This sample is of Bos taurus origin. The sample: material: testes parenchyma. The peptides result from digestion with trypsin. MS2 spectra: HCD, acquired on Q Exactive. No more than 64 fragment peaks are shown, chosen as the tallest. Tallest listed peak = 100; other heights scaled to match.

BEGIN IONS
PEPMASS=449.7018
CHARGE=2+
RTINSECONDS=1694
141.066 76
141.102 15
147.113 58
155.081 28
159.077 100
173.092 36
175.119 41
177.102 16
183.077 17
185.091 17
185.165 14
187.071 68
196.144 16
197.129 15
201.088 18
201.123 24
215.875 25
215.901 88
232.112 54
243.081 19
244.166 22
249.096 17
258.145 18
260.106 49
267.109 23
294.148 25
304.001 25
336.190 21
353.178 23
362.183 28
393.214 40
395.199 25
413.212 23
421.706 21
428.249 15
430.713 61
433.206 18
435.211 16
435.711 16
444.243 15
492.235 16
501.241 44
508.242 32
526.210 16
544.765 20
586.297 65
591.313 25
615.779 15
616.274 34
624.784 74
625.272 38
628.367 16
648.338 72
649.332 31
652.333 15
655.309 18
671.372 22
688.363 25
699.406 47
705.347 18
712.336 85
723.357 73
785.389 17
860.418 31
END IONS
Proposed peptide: GEGFDVM(+15.99)K, confident
Mass error: -1.3 ppm; Intensity explained: 26%; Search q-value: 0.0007; Protein match: Developmentally-regulated GTP-binding protein 2 (DRG2, Q58D56); Organism: Bos taurus; Observed mass: 897.389 Da; Order not fixed by the main ion series: G1-E2
Interpreted peaks: 147.113 -> y1; 159.077 -> a2; 187.071 -> b2; 294.148 -> y2; 393.214 -> y3; 444.243 -> y4-64; 508.242 -> y4; 591.313 -> y5-64; 648.338 -> y6-64; 655.309 -> y5; 712.336 -> y6
Likely co-fragmented peptide: VC(+57.02)VEHHTFYR [z=3] - 175.119 -> y1; 260.106 -> b2; 586.297 -> y4; 625.272 -> b5; 723.357 -> y5; 860.418 -> y6